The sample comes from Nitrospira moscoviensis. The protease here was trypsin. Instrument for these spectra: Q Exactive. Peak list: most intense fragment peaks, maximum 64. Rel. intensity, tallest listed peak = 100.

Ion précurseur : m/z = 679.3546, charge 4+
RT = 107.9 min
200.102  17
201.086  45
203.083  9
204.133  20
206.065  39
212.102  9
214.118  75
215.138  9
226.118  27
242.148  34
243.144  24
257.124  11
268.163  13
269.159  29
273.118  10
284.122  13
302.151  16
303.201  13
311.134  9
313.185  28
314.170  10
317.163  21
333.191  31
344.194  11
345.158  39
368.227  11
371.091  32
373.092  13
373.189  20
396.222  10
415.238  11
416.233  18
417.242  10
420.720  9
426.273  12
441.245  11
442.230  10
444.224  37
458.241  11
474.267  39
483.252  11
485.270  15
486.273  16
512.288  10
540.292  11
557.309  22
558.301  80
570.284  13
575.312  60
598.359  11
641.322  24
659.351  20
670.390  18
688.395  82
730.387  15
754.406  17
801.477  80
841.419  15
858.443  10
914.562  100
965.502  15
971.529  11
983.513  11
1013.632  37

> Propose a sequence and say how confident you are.
- AELQQALQTLAGAAETFLQATPQWK [0.99]

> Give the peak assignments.
internal AGA at 200.102, b2 at 201.086, internal LAG at 242.148, internal QAL at 313.185, b3 at 314.170, y2 at 333.191, y7-H2O^2 at 420.720, internal LQQA at 441.245, b4 at 442.230, y3-NH3 at 444.224, y8^2 at 486.273, y4-H2O at 540.292, y4 at 558.301, b5 at 570.284, b6 at 641.322, y5 at 659.351, y6 at 730.387, b7 at 754.406, y7-NH3 at 841.419, y7 at 858.443, b9-H2O at 965.502, y8 at 971.529, b9 at 983.513
Probably co-isolated: AAAMVLIITGNVGK [z=2] - y2 at 204.133, b3 at 214.118, y3 at 303.201, b4 at 345.158, y4 at 417.242, y5 at 474.267, b6 at 557.309, y6 at 575.312, b7 at 670.390, y7 at 688.395, y8 at 801.477, y9 at 914.562, y10 at 1013.632